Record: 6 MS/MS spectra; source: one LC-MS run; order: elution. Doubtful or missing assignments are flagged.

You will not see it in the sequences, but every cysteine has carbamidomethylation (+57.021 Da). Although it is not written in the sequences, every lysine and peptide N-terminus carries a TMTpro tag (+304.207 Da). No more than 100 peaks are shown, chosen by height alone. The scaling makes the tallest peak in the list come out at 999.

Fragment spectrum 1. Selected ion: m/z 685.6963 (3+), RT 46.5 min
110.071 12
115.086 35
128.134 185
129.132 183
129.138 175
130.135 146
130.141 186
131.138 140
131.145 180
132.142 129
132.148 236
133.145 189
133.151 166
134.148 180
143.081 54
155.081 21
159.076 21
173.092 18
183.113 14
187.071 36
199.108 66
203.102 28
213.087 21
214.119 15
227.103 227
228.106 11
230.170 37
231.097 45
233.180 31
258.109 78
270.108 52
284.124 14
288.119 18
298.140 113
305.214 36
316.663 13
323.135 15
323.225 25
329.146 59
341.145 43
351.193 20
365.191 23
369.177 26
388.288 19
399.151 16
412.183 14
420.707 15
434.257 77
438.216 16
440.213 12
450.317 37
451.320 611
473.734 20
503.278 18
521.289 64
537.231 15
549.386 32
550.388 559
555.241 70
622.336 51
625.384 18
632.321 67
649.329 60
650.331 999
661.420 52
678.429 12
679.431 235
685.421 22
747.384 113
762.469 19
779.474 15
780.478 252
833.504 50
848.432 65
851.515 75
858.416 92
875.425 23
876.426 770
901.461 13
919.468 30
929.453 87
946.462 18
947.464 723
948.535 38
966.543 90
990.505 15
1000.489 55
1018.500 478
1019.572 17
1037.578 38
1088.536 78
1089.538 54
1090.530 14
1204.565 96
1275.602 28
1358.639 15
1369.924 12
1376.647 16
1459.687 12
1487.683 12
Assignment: ESEPQ(deam)AAADATEVK
Certainty: very high
Competing matches: none found
Modifications: deamidation on Q5 | Mass error: +0.3 ppm | Intensity explained: 92% | Measured neutral mass: 2054.067 Da
Peak identities:
mz,ion
451.320,y1
550.388,y2
679.431,y3
780.478,y4
851.515,y5
966.543,y6
1037.578,y7
434.257,b1
521.289,b2
650.331,b3
747.384,b4
876.426,b5
947.464,b6
1018.500,b7
1204.565,b9
1275.602,b10
1376.647,b11
661.420,y3-H2O
762.469,y4-H2O
833.504,y5-H2O
948.535,y6-H2O
1019.572,y7-H2O
503.278,b2-H2O
632.321,b3-H2O
858.416,b5-H2O
929.453,b6-H2O
1000.489,b7-H2O
1358.639,b11-H2O
1487.683,b12-H2O
622.336,a3
848.432,a5
919.468,a6
990.505,a7
115.086,internal AA-CO
143.081,internal AA
155.081,internal AT-H2O
159.076,internal AD-CO
173.092,internal AT
187.071,internal AD
199.108,internal EP-CO
203.102,internal TE-CO
213.087,internal TE-H2O
214.119,internal AAA
227.103,internal EP
231.097,internal TE
258.109,internal AAD
270.108,internal DAT-H2O
288.119,internal DAT
298.140,internal PQ(deam)A
329.146,internal AAAD
369.177,internal PQ(deam)AA
440.213,internal PQ(deam)AAA
555.241,internal PQ(deam)AAAD
305.214,whole tag
128.134,reporter ion
129.132,reporter ion
129.138,reporter ion
130.135,reporter ion
130.141,reporter ion
131.138,reporter ion
131.145,reporter ion
132.142,reporter ion
132.148,reporter ion
133.145,reporter ion
133.151,reporter ion
134.148,reporter ion
228.106,internal EP iso1

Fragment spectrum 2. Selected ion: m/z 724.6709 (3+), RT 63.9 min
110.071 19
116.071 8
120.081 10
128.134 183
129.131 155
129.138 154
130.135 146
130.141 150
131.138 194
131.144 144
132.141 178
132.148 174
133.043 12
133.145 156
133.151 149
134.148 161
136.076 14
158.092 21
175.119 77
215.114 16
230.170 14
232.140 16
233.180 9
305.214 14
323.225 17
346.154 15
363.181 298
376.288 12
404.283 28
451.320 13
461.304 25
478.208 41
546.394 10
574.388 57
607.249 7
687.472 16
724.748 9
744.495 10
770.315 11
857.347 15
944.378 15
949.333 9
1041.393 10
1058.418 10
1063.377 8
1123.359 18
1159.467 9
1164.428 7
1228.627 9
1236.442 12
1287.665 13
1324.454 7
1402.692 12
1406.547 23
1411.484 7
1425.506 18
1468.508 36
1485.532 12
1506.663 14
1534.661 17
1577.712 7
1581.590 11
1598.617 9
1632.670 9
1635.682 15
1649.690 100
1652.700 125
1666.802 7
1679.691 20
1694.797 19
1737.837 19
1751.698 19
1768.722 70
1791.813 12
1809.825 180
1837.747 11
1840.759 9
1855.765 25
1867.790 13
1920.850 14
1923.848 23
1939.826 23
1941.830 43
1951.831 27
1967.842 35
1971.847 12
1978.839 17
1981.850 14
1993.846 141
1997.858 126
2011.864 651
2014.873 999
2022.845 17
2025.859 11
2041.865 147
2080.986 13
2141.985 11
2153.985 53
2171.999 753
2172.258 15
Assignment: none found
Measured neutral mass: 2170.991 Da

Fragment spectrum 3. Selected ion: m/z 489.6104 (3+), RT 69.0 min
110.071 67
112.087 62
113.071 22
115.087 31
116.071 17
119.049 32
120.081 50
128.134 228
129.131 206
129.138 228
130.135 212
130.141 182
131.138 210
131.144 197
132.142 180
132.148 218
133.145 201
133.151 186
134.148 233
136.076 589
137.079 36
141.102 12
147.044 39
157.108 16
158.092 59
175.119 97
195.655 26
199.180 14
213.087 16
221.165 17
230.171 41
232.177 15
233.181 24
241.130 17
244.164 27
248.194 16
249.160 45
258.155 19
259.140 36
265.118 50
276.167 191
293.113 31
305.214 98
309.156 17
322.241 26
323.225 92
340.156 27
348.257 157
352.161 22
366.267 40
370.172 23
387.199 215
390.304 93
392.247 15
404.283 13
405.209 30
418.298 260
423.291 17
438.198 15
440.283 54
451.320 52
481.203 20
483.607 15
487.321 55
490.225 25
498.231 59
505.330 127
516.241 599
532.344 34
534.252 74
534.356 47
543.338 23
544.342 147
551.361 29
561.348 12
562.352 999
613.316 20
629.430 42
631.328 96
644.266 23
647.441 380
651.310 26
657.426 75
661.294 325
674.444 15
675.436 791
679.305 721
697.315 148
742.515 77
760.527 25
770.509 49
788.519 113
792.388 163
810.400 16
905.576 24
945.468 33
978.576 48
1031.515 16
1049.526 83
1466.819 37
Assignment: no peptide assigned
Measured neutral mass: 1465.809 Da

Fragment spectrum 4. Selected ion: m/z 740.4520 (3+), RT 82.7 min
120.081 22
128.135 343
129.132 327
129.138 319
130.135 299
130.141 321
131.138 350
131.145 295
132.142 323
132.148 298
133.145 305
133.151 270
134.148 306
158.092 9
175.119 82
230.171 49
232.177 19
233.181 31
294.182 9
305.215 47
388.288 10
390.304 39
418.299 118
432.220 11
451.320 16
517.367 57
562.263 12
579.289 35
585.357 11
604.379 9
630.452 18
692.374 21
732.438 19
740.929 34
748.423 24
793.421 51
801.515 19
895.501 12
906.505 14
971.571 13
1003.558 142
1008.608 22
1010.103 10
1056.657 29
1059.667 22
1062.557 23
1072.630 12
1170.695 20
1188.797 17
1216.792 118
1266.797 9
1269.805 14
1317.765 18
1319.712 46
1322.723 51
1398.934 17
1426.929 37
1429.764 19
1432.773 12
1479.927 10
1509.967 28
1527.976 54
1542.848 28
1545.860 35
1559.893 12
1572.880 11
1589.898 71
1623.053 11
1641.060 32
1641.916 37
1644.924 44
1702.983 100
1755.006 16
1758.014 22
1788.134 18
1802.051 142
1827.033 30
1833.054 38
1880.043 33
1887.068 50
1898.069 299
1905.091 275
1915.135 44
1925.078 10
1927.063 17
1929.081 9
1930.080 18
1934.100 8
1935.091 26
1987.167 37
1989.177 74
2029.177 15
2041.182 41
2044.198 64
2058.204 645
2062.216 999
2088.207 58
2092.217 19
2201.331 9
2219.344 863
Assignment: LVIN(-nh3)GKPITIFQER
Certainty: moderate
Competing matches: none found
Measured neutral mass: 2218.334 Da
Peak identities:
mz,ion
175.119,y1
432.220,y3
579.289,y4
692.374,y5
793.421,y6
906.505,y7
1003.558,y8
1589.898,y11
1702.983,y12
1802.051,y13
418.299,b1
517.367,b2
630.452,b3
1216.792,b6
1426.929,b8
1527.976,b9
1641.060,b10
1788.134,b11
158.092,y1-NH3
562.263,y4-NH3
1572.880,y11-NH3
1509.967,b9-H2O
1623.053,b10-H2O
390.304,a1
1188.797,a6
1398.934,a8
2219.344,precursor
120.081,imm(F)
305.215,whole tag
128.135,reporter ion
129.132,reporter ion
129.138,reporter ion
130.135,reporter ion
130.141,reporter ion
131.138,reporter ion
131.145,reporter ion
132.142,reporter ion
132.148,reporter ion
133.145,reporter ion
133.151,reporter ion
134.148,reporter ion

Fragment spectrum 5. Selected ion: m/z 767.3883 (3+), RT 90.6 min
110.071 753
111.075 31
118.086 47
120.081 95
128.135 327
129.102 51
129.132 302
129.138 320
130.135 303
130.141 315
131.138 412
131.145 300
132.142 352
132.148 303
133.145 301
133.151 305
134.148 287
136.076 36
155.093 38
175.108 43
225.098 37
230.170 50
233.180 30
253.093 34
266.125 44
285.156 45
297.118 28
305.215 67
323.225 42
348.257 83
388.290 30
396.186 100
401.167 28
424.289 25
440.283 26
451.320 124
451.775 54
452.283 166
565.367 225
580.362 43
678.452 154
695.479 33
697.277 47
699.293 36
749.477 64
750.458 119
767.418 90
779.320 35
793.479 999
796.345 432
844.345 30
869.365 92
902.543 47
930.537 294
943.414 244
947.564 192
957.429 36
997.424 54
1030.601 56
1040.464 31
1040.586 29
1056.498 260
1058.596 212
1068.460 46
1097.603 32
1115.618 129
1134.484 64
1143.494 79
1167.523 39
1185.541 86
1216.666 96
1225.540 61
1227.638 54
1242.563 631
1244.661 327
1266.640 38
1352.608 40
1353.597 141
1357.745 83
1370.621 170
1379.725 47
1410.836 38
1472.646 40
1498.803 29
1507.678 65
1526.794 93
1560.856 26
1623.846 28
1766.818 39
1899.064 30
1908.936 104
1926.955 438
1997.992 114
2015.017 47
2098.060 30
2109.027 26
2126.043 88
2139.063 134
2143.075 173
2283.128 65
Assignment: FLLDHQGELFPSTDAQGV with a sodium ion in place of a proton (+21.982 Da) (unlocalised)
Certainty: high
Competing matches: none found
Measured neutral mass: 2299.143 Da
Peak identities:
mz,ion
118.086,y1
175.108,y2
699.293,y7
796.345,y8
943.414,y9
1056.498,y10
1185.541,y11
1242.563,y12
1370.621,y13
1507.678,y14
452.283,b1
565.367,b2
678.452,b3
793.479,b4
930.537,b5
1058.596,b6
1115.618,b7
1244.661,b8
1357.745,b9
1926.955,b14
1997.992,b15
2126.043,b16
285.156,y3-H2O
779.320,y8-NH3
1167.523,y11-H2O
1225.540,y12-NH3
1352.608,y13-H2O
1353.597,y13-NH3
1040.586,b6-H2O
1097.603,b7-H2O
1227.638,b8-NH3
1908.936,b14-H2O
2109.027,b16-NH3
424.289,a1
902.543,a5
1030.601,a6
1216.666,a8
2098.060,a16
225.098,internal DH-CO
253.093,internal DH
266.125,internal HQ
110.071,imm(H)
120.081,imm(F)
305.215,whole tag
128.135,reporter ion
129.132,reporter ion
129.138,reporter ion
130.135,reporter ion
130.141,reporter ion
131.138,reporter ion
131.145,reporter ion
132.142,reporter ion
132.148,reporter ion
133.145,reporter ion
133.151,reporter ion
134.148,reporter ion
111.075,imm(H) iso1

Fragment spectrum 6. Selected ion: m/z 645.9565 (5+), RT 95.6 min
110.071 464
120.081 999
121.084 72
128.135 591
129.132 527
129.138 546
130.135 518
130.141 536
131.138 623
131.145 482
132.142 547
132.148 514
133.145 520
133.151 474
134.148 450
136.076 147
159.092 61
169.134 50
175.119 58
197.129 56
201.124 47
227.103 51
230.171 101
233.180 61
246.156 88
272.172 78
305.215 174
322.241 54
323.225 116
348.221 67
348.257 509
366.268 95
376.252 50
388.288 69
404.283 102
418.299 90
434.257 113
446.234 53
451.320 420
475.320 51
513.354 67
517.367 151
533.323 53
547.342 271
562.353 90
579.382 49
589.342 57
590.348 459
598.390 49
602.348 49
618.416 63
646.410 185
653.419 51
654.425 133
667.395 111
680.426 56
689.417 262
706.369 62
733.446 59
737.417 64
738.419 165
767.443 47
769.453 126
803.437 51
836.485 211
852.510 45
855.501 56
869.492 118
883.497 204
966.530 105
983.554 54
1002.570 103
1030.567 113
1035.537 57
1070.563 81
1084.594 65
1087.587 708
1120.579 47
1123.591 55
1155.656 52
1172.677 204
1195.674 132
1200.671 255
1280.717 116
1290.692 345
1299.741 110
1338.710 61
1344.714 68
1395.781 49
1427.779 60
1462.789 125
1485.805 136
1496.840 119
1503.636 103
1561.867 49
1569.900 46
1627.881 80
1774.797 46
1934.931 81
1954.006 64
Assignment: not identified
Measured neutral mass: 3224.746 Da

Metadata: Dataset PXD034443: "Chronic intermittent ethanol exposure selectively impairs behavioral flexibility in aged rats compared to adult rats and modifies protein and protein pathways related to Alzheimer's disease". The material is from Rattus norvegicus. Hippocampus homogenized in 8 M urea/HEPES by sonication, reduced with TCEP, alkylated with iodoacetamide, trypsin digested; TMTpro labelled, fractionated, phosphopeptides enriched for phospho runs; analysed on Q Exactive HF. Sample conditions: material: hippocampus; time: aged (70 weeks old at start); tmt mix: ethanol gavage and water gavage rats; fraction: 3. The digest was prepared with trypsin. MS instrument: Q Exactive HF.